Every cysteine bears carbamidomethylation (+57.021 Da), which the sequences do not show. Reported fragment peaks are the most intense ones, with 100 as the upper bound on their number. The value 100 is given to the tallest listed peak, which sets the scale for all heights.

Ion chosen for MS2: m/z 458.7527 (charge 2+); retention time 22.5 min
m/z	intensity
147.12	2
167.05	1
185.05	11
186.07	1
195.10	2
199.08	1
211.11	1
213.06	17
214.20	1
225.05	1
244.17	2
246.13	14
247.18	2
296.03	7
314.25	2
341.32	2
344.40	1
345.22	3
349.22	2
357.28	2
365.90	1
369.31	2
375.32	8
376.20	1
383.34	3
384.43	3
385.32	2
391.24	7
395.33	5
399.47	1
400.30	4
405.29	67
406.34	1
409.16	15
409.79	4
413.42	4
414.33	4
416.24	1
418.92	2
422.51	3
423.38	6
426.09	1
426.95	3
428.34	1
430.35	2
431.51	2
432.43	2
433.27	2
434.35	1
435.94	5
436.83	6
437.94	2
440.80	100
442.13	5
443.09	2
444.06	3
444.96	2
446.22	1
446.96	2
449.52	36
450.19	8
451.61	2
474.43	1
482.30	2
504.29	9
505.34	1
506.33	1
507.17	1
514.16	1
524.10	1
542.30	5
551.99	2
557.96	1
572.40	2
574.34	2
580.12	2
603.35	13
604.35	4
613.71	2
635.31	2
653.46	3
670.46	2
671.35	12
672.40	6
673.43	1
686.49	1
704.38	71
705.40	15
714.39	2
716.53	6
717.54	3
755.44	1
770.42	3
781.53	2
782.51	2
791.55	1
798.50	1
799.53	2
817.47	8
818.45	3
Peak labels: no assignments
Best match: unassigned
Measured neutral mass: 915.491 Da

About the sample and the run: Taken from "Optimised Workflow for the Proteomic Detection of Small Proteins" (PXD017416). Sample species: Bacillus subtilis subsp. subtilis str. 168. Experimental condition: strain: 168 trp+; material: cells (intracellular proteins); extract: Lys-C digest; method: LTQ Orbitrap Elite, CID. Peptide fragmentation: CID. The fragment scans are low resolution (about ±0.5 m/z).